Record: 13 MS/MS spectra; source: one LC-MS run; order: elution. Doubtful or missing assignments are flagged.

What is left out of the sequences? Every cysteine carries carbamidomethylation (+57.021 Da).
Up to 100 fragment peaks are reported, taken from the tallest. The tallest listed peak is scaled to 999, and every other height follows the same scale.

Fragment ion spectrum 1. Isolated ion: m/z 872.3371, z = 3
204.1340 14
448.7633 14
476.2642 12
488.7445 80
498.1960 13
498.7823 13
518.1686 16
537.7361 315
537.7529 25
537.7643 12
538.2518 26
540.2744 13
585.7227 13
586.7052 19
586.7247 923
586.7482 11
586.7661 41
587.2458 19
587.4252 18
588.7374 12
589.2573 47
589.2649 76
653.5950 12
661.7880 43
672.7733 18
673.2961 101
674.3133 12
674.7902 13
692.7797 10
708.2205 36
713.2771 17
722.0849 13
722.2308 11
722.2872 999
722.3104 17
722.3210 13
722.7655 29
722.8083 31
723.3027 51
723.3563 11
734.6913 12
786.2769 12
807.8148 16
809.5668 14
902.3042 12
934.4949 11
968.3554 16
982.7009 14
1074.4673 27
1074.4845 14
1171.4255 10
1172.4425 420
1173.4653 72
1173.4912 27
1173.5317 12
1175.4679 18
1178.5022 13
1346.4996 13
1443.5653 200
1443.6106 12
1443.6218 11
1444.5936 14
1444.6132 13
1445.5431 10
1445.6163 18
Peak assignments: 585.72 = y_9^2, 1443.57 = y_11 +IC, 722.29 = y_11^2, 1172.44 = b_11, 713.28 = y_11-H2O^2
Candidate: TVDCNDNQPGAICYY(+79.97)SGNETEK
Certainty: long shot, 20%
Other possibilities: TVDCNDNQPGAICY(+79.97)YSGNETEK - long shot, 15%; TVDCNDNQPGAICYYS(+79.97)GNETEK - long shot, 10%; something unlisted - toss-up, 55%
Localization is not certain.

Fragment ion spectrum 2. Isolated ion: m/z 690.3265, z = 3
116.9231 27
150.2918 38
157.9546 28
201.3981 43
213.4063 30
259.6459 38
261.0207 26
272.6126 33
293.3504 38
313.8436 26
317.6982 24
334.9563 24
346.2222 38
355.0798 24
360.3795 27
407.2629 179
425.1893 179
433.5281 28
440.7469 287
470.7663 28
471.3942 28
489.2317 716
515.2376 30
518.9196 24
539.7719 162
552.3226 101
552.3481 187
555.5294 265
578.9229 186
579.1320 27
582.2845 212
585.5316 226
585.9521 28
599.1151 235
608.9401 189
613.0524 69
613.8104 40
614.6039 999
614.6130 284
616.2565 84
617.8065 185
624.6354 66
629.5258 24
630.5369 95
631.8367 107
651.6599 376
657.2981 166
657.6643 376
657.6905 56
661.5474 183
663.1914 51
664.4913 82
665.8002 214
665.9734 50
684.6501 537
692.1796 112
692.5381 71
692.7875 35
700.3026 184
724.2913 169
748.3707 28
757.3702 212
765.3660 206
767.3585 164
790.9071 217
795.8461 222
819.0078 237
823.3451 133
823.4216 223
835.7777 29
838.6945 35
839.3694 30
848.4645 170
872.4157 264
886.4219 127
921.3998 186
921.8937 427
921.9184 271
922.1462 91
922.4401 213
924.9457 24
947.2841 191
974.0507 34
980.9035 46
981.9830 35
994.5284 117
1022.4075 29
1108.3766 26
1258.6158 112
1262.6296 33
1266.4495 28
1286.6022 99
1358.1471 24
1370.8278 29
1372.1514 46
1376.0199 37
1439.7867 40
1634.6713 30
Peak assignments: 489.23 = y_8^2, 823.35 = y_16^2, 921.40 = y_18^2 +PV, 614.60 = y_18^3, 657.30 = y_19^3 +K, 552.35 = b_6, 872.42 = y_18-H3PO4^2, 407.26 = b_4-NH3, 994.53 = b_12-H3PO4, 657.66 = parent-H3PO4^3, 684.65 = parent-NH3^3
Candidate: VKPVGAAGGSST(+79.97)PS(+79.97)PRPSTR
Certainty: long shot, 20%
Other possibilities: VKPVGAAGGSST(+79.97)PSPRPS(+79.97)TR - long shot, 10%; VKPVGAAGGS(+79.97)STPS(+79.97)PRPSTR - long shot, 5%; VKPVGAAGGSS(+79.97)TPS(+79.97)PRPSTR - long shot, 5%; something unlisted - toss-up, 60%
Localization is not certain.

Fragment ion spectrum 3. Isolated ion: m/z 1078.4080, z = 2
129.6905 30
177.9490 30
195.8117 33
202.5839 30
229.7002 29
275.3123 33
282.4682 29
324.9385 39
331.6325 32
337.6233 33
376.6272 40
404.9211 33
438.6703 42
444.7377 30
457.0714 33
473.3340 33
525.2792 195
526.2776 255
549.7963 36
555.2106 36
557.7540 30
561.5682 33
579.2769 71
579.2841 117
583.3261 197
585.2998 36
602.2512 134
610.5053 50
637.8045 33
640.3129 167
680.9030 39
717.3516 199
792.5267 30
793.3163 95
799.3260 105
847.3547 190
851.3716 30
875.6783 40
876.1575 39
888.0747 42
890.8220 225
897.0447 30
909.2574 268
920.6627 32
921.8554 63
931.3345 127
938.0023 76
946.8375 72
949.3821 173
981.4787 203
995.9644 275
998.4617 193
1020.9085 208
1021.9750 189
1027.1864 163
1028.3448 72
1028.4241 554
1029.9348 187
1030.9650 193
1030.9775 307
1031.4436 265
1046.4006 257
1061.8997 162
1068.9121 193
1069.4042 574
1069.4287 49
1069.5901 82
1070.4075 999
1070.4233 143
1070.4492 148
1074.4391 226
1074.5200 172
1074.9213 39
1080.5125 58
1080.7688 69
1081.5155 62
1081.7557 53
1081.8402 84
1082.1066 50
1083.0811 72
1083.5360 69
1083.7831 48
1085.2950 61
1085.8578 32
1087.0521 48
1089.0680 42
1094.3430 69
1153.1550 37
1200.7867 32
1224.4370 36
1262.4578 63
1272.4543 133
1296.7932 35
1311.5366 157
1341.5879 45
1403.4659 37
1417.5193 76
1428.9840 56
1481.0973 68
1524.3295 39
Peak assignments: 525.28 = y_5, 640.31 = y_6 +D, 847.35 = b_7, 1028.34 = b_8 +T(+79.97), 1272.45 = b_10 +ED, 890.82 = y_15-H2O^2, 1069.40 = parent-H2O^2
Candidate: ELDQDM(+15.99)VT(+79.97)EDEDDPGSHK
Certainty: very likely, 90%
Protein match: Bromodomain adjacent to zinc finger domain protein 1A (BAZ1A, Q9NRL2)

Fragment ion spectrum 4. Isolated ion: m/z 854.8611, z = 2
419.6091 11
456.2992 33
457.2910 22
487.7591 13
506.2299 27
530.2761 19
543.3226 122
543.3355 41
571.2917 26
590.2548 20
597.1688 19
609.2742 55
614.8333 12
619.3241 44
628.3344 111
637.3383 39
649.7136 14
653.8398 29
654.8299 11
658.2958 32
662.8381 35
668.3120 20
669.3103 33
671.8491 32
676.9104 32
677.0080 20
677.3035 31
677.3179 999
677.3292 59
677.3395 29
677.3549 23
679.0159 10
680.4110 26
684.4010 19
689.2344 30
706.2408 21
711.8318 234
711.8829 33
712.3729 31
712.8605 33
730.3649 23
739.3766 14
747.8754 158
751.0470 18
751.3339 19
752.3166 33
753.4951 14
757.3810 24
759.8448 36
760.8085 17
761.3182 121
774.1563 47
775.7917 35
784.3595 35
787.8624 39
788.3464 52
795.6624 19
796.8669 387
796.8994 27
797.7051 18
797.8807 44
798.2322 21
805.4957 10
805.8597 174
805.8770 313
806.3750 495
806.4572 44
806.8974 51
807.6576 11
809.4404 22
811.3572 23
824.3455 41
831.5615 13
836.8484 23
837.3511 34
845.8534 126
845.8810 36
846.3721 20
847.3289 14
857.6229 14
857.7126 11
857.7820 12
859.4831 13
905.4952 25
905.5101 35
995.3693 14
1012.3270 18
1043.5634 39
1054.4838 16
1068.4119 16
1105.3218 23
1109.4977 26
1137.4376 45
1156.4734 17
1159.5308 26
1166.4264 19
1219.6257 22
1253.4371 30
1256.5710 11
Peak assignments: 456.30 = y_4, 543.32 = y_5 +S, 905.50 = y_8 +PQH, 1159.53 = y_10 +SS(+79.97), 1256.57 = y_11 +P, 677.32 = y_12^2 +P, 760.81 = y_13^2 +S(+79.97), 1253.44 = b_11, 1054.48 = y_9-H2O, 487.76 = y_9-H3PO4^2, 628.33 = y_12-H3PO4^2, 668.31 = y_12-H2O^2, 711.83 = y_13-H3PO4^2, 752.32 = y_13-NH3^2, 706.24 = b_7-H3PO4, 1068.41 = b_10-H3PO4, 805.88 = parent-H3PO4^2, 845.85 = parent-H2O^2, 806.38 = parent-H3PO4^2+i
Candidate: TSS(+79.97)PPSS(+79.97)PQHSPALR
Certainty: very likely, 90%
Protein match: PR domain zinc finger protein 2 (PRDM2, Q13029)

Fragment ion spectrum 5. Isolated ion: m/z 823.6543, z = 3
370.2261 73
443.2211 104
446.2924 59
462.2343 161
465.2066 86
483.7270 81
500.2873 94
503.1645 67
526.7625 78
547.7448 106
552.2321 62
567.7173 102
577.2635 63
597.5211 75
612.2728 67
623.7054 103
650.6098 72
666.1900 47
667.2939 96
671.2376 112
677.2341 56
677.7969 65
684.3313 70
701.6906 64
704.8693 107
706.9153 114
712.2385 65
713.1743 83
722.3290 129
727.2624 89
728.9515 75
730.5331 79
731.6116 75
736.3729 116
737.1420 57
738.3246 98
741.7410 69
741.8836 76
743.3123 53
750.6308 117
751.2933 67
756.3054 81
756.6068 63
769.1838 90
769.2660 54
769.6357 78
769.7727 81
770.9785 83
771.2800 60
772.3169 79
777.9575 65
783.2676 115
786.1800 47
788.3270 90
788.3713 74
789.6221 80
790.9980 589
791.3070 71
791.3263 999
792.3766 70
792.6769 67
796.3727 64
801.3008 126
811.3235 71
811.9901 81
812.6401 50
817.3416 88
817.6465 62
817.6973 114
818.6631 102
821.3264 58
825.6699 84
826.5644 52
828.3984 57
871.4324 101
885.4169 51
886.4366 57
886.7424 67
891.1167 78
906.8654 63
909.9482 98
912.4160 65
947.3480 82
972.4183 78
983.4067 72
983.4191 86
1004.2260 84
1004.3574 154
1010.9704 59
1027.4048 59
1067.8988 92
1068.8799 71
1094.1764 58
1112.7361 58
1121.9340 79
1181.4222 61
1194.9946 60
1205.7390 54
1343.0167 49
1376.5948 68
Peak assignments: 828.40 = y_7, 547.74 = y_9^2 +EH, 612.27 = y_10^2 +E, 1004.36 = y_16^2, 462.23 = b_4, 577.26 = b_5 +D, 1067.90 = b_17^2, 791.00 = parent-H3PO4^3, 817.65 = parent-H2O^3, 791.33 = parent-H3PO4^3+i
Candidate: YGLQDS(+79.97)DEEEEEHPS(+79.97)KTSTK
Certainty: long shot, 25%
Other possibilities: YGLQDSDEEEEEHPS(+79.97)KTS(+79.97)TK - long shot, 20%; YGLQDSDEEEEEHPS(+79.97)KT(+79.97)STK - long shot, 10%; YGLQDS(+79.97)DEEEEEHPSKTS(+79.97)TK - long shot, 5%; something unlisted - toss-up, 40%
Localization is not certain.

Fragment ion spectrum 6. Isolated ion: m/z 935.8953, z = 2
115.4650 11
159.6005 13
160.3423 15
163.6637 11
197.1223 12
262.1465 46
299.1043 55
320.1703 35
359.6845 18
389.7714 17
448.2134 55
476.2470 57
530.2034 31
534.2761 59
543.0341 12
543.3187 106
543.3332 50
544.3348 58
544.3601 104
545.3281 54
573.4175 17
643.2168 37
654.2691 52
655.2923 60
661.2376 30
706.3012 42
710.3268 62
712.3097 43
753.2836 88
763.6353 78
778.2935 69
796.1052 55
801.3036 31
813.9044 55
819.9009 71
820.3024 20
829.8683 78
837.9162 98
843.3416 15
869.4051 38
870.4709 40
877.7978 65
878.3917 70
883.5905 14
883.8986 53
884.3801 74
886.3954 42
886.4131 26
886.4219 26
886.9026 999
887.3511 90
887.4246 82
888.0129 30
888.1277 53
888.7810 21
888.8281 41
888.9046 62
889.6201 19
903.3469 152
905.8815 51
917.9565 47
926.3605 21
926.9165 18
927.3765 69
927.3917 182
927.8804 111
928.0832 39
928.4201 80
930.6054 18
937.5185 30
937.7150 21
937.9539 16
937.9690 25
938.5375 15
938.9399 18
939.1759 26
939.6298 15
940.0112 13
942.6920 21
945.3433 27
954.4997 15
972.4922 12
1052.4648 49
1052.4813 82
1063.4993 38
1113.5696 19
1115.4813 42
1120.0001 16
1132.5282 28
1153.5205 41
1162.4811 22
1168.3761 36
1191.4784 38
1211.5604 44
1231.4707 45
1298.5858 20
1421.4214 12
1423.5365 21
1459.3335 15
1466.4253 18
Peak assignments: 262.15 = y_2 +SR, 543.32 = y_5 +PAL, 710.33 = y_6 +S(+79.97), 1052.48 = y_10, 1153.52 = y_11 +T, 320.17 = b_2 +RY, 661.24 = b_5 +S(+79.97)SS, 954.50 = y_10-H3PO4, 643.22 = b_5-H2O, 801.30 = b_7-H2O, 1063.50 = b_11-H3PO4, 886.90 = parent-H3PO4^2, 927.38 = parent-NH3^2, 927.88 = parent-NH3^2+i
Candidate: RYS(+79.97)SSGTPSSAS(+79.97)PALSR
Certainty: long shot, 30%
Other possibilities: RY(+79.97)SSSGTPSSAS(+79.97)PALSR - long shot, 20%; RYSS(+79.97)SGTPSSAS(+79.97)PALSR - long shot, 10%; RYSSS(+79.97)GTPSSAS(+79.97)PALSR - long shot, 10%; something unlisted - long shot, 30%
Localization is not certain.

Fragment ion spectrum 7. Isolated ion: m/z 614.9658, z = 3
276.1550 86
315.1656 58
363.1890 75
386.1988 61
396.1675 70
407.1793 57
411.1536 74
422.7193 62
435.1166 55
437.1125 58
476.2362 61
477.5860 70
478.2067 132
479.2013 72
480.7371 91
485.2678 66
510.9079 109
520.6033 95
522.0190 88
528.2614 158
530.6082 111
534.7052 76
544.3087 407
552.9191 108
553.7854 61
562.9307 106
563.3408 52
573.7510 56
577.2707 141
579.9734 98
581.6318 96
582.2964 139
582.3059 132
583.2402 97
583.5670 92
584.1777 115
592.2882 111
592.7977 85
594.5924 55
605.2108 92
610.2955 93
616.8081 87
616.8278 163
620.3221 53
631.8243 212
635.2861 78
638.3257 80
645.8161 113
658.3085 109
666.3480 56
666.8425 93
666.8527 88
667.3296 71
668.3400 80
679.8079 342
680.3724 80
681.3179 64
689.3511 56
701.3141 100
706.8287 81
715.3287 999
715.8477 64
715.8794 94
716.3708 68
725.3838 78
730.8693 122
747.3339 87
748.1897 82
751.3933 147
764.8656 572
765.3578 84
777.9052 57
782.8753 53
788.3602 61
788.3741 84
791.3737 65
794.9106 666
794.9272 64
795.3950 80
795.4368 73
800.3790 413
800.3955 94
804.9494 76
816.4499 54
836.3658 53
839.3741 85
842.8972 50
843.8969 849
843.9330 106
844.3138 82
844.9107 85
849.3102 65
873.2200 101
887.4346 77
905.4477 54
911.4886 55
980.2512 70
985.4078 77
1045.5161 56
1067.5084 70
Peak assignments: 544.31 = y_5, 839.37 = y_8 +GAS(+79.97), 679.81 = y_13^2, 715.33 = y_14^2 +A, 764.87 = y_15^2 +V, 800.38 = y_16^2 +A, 843.90 = y_17^2 +S, 562.93 = y_17^3, 315.17 = b_4, 485.27 = b_6 +VA, 553.79 = y_11-H3PO4^2, 715.88 = y_15-H3PO4^2, 751.39 = y_16-H3PO4^2, 791.37 = y_16-H2O^2, 794.91 = y_17-H3PO4^2, 582.31 = parent-H3PO4^3
Candidate: GVSAVAGPHDIGAS(+79.97)PGDKK
Certainty: very likely, 90%
Protein match: DIS3-like exonuclease 2 (DIS3L2, Q8IYB7)

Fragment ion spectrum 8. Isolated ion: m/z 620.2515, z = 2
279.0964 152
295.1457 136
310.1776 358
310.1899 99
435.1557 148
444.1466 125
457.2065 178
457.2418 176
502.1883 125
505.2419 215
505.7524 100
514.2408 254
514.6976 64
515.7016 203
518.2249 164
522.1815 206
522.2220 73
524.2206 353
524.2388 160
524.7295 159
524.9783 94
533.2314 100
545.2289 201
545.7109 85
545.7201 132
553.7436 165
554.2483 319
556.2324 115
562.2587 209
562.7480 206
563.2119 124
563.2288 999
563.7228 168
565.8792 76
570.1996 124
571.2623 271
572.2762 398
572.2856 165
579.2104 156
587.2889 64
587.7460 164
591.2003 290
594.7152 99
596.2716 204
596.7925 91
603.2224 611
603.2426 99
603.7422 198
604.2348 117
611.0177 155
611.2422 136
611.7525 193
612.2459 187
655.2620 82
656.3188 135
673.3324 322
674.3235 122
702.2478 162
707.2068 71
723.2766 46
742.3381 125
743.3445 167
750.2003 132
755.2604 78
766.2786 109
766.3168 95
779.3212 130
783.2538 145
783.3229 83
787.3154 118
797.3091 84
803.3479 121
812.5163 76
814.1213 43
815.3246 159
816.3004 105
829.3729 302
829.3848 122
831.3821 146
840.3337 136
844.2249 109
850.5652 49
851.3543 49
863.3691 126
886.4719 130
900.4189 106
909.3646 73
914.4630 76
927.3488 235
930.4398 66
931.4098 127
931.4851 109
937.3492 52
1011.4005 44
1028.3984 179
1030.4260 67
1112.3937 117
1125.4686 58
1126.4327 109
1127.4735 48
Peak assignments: 310.18 = y_2 +YK, 457.24 = y_3 +F, 673.33 = y_5 +SE, 840.33 = y_6 +S(+79.97), 927.35 = y_7 +S, 1028.40 = y_8 +T, 514.70 = y_8^2, 1125.47 = y_9 +P, 563.23 = y_9^2, 783.25 = b_7, 742.34 = y_6-H3PO4, 829.37 = y_7-H3PO4, 514.24 = y_9-H3PO4^2, 295.15 = b_3-H2O, 556.23 = b_6-H3PO4, 755.26 = a_7, 571.26 = parent-H3PO4^2, 611.24 = parent-H2O^2
Candidate: NPTSS(+79.97)SEFYK
Certainty: toss-up, 45%
Other possibilities: NPTSSS(+79.97)EFYK - toss-up, 40%; NPTS(+79.97)SSEFYK - long shot, 10%
Localization is not certain.
Protein match: Angiomotin (AMOT, Q4VCS5)

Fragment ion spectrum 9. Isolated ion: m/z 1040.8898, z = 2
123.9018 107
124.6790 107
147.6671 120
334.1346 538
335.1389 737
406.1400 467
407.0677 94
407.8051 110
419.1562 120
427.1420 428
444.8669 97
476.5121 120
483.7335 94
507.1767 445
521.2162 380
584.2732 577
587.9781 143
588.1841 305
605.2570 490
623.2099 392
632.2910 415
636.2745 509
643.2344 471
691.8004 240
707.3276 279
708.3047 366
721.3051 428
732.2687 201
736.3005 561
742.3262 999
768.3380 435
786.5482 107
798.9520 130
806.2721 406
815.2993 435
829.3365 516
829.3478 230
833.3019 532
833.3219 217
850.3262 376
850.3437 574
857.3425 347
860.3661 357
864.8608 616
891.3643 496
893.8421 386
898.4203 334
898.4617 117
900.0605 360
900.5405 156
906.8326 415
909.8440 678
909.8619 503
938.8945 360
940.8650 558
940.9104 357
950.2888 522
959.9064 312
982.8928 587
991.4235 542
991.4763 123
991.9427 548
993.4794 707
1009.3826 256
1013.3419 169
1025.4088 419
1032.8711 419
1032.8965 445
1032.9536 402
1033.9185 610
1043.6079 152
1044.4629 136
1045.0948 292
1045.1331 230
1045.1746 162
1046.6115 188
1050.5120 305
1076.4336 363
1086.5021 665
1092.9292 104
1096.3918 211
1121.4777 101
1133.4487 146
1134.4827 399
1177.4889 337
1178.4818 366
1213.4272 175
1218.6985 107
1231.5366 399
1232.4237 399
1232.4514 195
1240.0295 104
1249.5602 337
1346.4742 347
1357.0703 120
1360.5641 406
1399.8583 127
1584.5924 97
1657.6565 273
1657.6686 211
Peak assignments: 521.22 = y_4, 623.21 = b_5, 736.30 = b_6 +L, 850.34 = b_7 +N, 1076.43 = b_9 +PE, 1177.49 = b_10 +T, 1133.45 = y_10-H3PO4, 1213.43 = y_10-H2O, 1360.56 = y_12-H3PO4, 833.32 = b_7-NH3, 708.30 = a_6
Candidate: MSM(+15.99)QELNPETS(+79.97)TDCDAR
Certainty: toss-up, 55%
Other possibilities: M(+15.99)SMQELNPETS(+79.97)TDCDAR - long shot, 20%; M(+15.99)SMQELNPETST(+79.97)DCDAR - long shot, 10%; something unlisted - long shot, 15%
Localization is not certain.
Protein match: RecQ-like DNA helicase BLM (BLM, P54132)

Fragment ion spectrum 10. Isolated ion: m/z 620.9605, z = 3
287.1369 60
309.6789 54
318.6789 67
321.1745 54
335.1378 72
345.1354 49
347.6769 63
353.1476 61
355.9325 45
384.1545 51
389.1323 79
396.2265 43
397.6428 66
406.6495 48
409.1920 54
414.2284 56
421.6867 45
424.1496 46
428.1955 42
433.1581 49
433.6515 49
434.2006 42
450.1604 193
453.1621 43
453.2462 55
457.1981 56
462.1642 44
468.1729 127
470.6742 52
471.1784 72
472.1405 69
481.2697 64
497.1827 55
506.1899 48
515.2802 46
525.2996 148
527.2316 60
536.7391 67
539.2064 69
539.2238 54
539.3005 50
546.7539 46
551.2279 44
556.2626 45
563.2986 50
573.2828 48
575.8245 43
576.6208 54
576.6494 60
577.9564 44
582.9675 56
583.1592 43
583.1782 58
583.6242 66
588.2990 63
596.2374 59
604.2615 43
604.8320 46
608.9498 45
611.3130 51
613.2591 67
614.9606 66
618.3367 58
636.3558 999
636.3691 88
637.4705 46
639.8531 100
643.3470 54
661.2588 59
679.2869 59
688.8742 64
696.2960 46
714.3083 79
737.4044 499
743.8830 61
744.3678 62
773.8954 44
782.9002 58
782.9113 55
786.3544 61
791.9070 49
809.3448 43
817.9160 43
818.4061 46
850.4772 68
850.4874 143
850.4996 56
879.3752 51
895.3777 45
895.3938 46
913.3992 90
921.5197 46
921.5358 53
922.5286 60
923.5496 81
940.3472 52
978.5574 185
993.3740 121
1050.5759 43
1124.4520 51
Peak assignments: 539.30 = y_4, 636.36 = y_5 +P, 318.68 = y_5^2, 737.40 = y_6 +T, 850.49 = y_7 +L, 921.52 = y_8 +A, 978.56 = y_9 +G, 525.30 = y_10^2 +A, 575.82 = y_11^2 +T, 639.85 = y_13^2 +AG, 287.14 = b_3 +QAS, 583.18 = b_5 +T(+79.97)D, 940.35 = b_10, 1124.45 = b_12 +AL, 481.27 = y_9-NH3^2, 817.92 = y_17-H3PO4^2, 613.26 = b_7-H3PO4, 714.31 = b_8-H3PO4, 913.40 = b_11-H3PO4, 993.37 = b_11-H2O, 588.30 = parent-H3PO4^3, 614.96 = parent-H2O^3
Candidate: QAST(+79.97)DAGTAGALTPQHVR
Certainty: toss-up, 50%
Other possibilities: QAS(+79.97)TDAGTAGALTPQHVR - toss-up, 45%
Localization is not certain.
Protein match: Transcriptional coactivator YAP1 (YAP1, P46937)

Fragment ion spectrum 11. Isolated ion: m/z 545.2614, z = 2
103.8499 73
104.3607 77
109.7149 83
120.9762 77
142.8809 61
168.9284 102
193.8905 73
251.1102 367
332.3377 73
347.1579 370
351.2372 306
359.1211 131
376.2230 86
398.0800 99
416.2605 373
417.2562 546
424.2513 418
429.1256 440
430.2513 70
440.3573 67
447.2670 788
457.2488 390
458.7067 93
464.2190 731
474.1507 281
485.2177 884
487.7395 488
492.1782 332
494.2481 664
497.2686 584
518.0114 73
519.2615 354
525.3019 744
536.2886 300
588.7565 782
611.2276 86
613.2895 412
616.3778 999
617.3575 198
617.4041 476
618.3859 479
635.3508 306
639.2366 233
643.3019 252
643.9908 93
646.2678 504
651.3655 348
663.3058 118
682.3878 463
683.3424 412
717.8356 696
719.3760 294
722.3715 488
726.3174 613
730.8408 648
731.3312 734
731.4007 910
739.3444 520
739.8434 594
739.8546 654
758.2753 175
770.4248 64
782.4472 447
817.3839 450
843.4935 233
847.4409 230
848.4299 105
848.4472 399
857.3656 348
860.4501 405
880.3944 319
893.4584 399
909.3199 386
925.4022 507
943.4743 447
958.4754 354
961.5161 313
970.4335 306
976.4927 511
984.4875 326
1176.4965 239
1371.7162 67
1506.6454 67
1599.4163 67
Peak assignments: 416.26 = y_3 +LQR, 616.38 = y_5 +SI, 731.40 = y_6 +D, 860.45 = y_7 +E, 487.74 = y_8^2 +N, 359.12 = b_3 +DNE, 474.15 = b_4 +D
Candidate: DNEDSILQR
Certainty: very likely, 90%
Protein match: Rap guanine nucleotide exchange factor 6 (RAPGEF6, Q8TEU7)

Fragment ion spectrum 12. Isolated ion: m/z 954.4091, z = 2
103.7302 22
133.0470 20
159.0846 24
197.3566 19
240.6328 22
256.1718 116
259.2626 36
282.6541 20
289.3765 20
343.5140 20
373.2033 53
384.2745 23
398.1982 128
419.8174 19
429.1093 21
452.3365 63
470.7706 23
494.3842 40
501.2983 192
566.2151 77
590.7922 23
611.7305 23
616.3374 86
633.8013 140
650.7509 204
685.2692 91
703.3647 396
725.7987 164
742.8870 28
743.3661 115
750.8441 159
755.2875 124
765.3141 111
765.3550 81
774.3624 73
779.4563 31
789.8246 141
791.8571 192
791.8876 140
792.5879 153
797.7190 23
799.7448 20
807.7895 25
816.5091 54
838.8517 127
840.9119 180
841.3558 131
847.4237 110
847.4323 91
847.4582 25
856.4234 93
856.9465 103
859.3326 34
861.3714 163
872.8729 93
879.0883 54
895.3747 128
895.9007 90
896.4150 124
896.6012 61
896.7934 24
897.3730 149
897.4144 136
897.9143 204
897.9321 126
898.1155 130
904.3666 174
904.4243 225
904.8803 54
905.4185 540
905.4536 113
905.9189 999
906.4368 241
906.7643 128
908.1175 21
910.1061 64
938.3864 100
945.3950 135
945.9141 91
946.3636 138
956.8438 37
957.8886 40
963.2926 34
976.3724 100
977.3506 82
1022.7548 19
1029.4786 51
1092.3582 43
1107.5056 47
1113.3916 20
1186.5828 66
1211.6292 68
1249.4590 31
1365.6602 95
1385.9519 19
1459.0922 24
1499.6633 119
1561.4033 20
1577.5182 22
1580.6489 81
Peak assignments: 373.20 = y_3 +PEK, 501.30 = y_4 +K, 616.34 = y_5 +D, 703.36 = y_6 +S, 1499.66 = y_13, 897.37 = y_15^2 +LT(+79.97), 977.35 = b_8, 1092.36 = b_9 +D, 791.86 = y_14-H3PO4^2, 398.20 = b_4-H3PO4, 765.31 = b_7-H3PO4, 905.42 = parent-H3PO4^2, 945.40 = parent-H2O^2, 905.92 = parent-H3PO4^2+i
Candidate: NLT(+79.97)SSS(+79.97)LNDISDKPEK
Certainty: toss-up, 45%
Other possibilities: NLT(+79.97)SS(+79.97)SLNDISDKPEK - long shot, 15%; NLTS(+79.97)S(+79.97)SLNDISDKPEK - long shot, 10%; NLTS(+79.97)SS(+79.97)LNDISDKPEK - long shot, 10%; something unlisted - long shot, 20%
Localization is not certain.
Protein match: Electrogenic sodium bicarbonate cotransporter 1 (SLC4A4, Q9Y6R1)

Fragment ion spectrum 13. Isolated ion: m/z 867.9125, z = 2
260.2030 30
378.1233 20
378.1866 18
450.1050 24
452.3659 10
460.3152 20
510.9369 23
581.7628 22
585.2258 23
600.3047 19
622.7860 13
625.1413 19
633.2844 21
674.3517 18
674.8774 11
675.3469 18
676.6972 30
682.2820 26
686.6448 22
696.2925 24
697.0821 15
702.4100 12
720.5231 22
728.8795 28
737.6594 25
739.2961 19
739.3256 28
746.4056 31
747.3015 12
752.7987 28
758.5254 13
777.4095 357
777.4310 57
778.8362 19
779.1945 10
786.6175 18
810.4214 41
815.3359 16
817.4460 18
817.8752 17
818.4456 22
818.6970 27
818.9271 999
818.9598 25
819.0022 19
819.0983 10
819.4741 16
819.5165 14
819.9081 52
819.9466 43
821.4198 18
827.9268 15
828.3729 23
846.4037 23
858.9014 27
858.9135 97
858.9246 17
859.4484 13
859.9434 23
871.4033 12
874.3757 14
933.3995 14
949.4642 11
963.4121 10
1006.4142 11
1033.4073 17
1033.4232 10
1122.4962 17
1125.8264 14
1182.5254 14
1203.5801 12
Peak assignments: 460.32 = y_4, 702.41 = y_6 +QN, 817.45 = y_7 +D, 1203.58 = y_10 +WAE, 728.88 = y_12^2 +PR, 777.41 = y_13^2 +P, 1033.41 = b_8, 818.93 = parent-H3PO4^2, 858.91 = parent-H2O^2
Candidate: T(+79.97)PPRWAEDQNSLLK
Certainty: very likely, 90%

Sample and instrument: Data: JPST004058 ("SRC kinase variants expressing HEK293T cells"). Sample source (organism): Homo sapiens. Recorded for this sample: strain: HEK293T; material: cell lysate; extract: TiO2 phosphopeptide enrichment. Digestion protease: trypsin.